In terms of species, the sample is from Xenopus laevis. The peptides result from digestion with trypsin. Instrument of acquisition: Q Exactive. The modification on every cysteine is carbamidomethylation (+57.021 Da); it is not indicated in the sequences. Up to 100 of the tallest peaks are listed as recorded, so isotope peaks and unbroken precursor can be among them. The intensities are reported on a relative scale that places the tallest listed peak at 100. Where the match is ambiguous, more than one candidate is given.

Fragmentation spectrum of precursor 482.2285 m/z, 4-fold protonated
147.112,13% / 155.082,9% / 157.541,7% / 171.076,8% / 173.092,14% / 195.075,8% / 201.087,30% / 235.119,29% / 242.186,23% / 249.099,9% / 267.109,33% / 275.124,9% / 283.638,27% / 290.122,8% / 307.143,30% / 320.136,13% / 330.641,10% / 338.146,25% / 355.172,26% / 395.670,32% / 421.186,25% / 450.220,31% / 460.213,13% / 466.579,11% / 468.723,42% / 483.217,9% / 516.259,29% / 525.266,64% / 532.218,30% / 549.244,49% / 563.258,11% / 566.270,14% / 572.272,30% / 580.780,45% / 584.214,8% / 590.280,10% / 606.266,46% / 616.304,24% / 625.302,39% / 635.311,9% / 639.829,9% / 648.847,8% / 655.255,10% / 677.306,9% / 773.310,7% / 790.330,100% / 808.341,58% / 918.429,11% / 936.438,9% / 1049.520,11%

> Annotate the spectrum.
  147.112 y1 +K
  307.143 y2 +C
  421.186 y3 +N
  606.266 y5 +GQ
  808.341 y6 +W[Oxidation]
  936.438 y7 +K
  468.723 y7++
  1049.520 y8 +L
  525.266 y8++
  625.302 y10++ +AE
  572.272 y14+++
  549.244 b5
  275.124 b5++
  677.306 b6 +Q
  290.122 y2-NH3
  460.213 y7-NH3++
  580.780 y9-H2O++
  616.304 y10-H2O++
  195.075 b2-NH3
  532.218 b5-NH3
  330.641 b6-NH3++
  173.092 int EA-CO
  201.087 int EA
  235.119 int PH
  242.186 int LK
  249.099 int HE-H2O
  267.109 int HE
  320.136 int HEA-H2O
  338.146 int HEA
  516.259 int KW[Oxidation]GQ
  563.258 int PHEAQ

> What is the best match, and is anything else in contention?
1. NPHEAQAELKW[Oxidation]GQNCK - good

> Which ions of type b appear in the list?
b5 and b6.

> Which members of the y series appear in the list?
y1, y2, y3, y5, y6, y7, y8, y10 and y14.

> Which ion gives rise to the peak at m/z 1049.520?
That's y8 at m/z 1049.520, in other words the last 8 residues (LKWGQNCK), charge 1+.

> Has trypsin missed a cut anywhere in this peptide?
The count is 1, after K10.